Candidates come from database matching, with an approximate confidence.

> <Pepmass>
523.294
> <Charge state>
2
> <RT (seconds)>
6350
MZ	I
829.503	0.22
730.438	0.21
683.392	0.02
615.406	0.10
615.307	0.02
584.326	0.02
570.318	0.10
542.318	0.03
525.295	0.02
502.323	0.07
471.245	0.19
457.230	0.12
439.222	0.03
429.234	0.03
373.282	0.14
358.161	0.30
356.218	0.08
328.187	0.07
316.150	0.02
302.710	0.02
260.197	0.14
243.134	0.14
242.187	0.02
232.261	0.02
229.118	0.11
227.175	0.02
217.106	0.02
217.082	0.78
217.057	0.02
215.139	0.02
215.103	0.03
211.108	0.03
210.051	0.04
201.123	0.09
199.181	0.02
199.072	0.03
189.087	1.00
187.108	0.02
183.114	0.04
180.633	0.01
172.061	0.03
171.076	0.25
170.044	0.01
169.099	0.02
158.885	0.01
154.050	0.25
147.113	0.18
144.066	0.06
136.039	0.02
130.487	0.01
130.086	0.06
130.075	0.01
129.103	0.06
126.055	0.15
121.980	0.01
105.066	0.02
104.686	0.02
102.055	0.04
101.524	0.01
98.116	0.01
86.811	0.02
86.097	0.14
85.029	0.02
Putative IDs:
#1 SEVDLELIK - 0.99
PTMs: none; Elemental formula: C46H80N10O17; Monoisotopic mass: 1044.5703 Da; Source protein: Annexin (nex-1, G5EEA8); Residues: 275-283; Protein's organism: Caenorhabditis elegans
Fragment matches: y1 at 147.113; y2 at 260.197; y3 at 373.282; y4 at 502.323; y5 at 615.406; y6 at 730.438; y7 at 829.503; b2 at 217.082; b3 at 316.150; y1-H2O at 129.103; y1-NH3 at 130.086; y2-H2O at 242.187; b2-H2O at 199.072; a2 at 189.087; internal VD-CO at 187.108; internal LI-CO at 199.181; internal EV-CO at 201.123; internal EV-H2O at 211.108; internal VD at 215.103; internal LE-CO at 215.139; internal LI at 227.175; internal EV at 229.118; internal LE at 243.134; internal VDL at 328.187; internal LEL at 356.218; internal DLE at 358.161; internal EVDL at 457.230; internal DLEL at 471.245; immonium L/I at 86.097; immonium E at 102.055

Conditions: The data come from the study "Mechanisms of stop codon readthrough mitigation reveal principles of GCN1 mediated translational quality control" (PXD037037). Organisms in this study: Caenorhabditis elegans and Homo sapiens. Digestion enzyme: trypsin. Instrument and fragmentation method: Q Exactive HF, HCD.